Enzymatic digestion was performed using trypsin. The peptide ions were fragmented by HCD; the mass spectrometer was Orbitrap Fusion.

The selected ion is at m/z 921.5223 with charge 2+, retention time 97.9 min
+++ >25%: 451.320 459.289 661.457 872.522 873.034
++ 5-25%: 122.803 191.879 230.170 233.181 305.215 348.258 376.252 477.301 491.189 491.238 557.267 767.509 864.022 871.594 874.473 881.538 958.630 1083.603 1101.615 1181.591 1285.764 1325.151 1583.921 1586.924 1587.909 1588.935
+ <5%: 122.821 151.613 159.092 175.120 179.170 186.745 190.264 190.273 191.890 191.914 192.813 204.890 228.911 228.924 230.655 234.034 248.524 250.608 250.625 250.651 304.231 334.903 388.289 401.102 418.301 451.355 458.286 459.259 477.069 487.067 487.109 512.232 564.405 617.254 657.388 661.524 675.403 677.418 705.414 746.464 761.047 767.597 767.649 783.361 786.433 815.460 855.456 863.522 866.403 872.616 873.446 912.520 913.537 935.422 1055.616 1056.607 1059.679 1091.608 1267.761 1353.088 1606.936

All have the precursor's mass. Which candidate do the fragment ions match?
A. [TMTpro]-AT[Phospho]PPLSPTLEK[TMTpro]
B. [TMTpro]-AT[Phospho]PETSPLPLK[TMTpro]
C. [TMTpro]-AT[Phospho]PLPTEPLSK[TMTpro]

Chosen: B ([TMTpro]-AT[Phospho]PETSPLPLK[TMTpro]). Matching the b and y ions to the spectrum gives 4 for A, 10 for B and 4 for C.

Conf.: 99%
What each peak is:
y1: 451.320
y2: 564.405
y3: 661.457
y5: 871.594
y6: 958.630
y7: 1059.679
y9: 1285.764
b1: 376.252
b2: 557.267
b4: 783.361
y9-H2O: 1267.761
b2-H3PO4: 459.289
b5-H3PO4: 786.433
b5-H2O: 866.403
b8-H3PO4: 1083.603
a1: 348.258
parent-H3PO4++: 872.522
parent-H2O++: 912.520
internal PETSP: 512.232
cleaved tag: 305.215